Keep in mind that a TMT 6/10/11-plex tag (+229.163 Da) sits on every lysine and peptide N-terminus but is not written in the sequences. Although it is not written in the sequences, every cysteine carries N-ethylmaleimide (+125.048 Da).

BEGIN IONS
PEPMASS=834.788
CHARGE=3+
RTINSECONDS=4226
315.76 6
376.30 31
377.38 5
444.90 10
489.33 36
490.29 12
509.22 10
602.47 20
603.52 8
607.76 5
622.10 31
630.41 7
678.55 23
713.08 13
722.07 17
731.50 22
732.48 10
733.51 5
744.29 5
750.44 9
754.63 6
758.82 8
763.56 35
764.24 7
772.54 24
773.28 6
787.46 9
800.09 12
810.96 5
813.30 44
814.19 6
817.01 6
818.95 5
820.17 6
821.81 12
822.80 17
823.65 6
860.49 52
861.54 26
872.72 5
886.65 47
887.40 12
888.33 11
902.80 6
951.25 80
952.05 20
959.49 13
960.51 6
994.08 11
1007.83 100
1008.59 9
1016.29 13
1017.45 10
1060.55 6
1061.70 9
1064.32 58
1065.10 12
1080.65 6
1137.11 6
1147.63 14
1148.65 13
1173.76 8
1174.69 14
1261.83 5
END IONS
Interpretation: ERDEEQPELSTVEELIK (confidence 99%)
Modified residues: only the fixed ones
Chemical formula: C102[13C]8H182N24[15N]2O39
Intensity explained: 71%
Precursor neutral mass: 2501.342 Da
Stretches of unproven order: E1-D3, P7-E8
Identified fragments: 315.76: b3^2 | 376.30: y1 | 377.38: y1 M+1 | 444.90: b5^2 | 489.33: y2 | 490.29: y2 M+1 | 602.47: y3 | 603.52: y3 M+1 | 622.10: b8^2 | 630.41: b3 | 678.55: b9^2 | 713.08: b10-H2O^2 | 722.07: b10^2 | 731.50: y4 | 732.48: y4 M+1 | 744.29: y11^2 | 763.56: b11-H2O^2 | 772.54: b11^2 | 821.81: b12^2 | 860.49: y5 | 861.54: y5 M+1 | 872.72: y13^2 | 886.65: b13^2 | 951.25: b14^2 | 959.49: y6 | 960.51: y6 M+1 | 1007.83: b15^2 | 1016.29: b6 | 1017.45: b6 M+1 | 1060.55: y7 | 1064.32: b16^2 | 1147.63: y8

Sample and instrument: The material is from Mus musculus. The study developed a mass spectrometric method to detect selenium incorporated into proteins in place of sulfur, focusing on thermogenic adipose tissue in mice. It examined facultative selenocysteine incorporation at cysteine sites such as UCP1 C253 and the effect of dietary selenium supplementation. Digestion protease: trypsin. Spectra were acquired by CID fragmentation; the instrument was LTQ Orbitrap Velos. Fragment tolerance: 0.5 m/z.